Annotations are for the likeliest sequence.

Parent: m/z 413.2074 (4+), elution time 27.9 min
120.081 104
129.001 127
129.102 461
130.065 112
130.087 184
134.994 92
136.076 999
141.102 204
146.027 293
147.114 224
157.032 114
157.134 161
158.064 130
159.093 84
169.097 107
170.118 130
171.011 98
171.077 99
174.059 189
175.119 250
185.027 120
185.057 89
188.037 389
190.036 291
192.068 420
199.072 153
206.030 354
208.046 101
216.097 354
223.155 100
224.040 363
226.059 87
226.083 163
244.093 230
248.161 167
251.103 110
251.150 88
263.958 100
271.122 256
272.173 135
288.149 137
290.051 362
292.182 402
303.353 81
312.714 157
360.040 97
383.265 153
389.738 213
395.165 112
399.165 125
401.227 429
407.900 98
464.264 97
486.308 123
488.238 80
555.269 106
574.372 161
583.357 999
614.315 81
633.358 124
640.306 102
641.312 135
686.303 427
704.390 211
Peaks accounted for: 129.102: y1-H2O+ | 130.087: y1-NH3+ | 136.076: imm Y | 147.114: y1+ | 159.093: imm W | 248.161: y2+ | 271.122: b2-NH3+ | 288.149: b2+ | 399.165: internal PWD | 401.227: y7++ | 488.238: y4-NH3+ | 555.269: internal RPWD | 633.358: y5+ | 686.303: b5+ | 704.390: y6+
Sequence: MRPWDYPAKQETK [99%]
Mods: none | Elemental formula: C74H112N20O21S | Theoretical neutral mass: 1648.8032 Da | Error: -1.6 ppm | Matched intensity: 30% | Backbone bonds with an ion: 7 of 12 | Source protein: Small ribosomal subunit protein mS34 (Mrps34, Q9JIK9) | Measured neutral mass: 1648.800 Da

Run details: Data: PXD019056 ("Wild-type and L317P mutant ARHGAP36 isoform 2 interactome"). In terms of species, the sample is from Mus musculus. Peptides were produced with trypsin as the protease.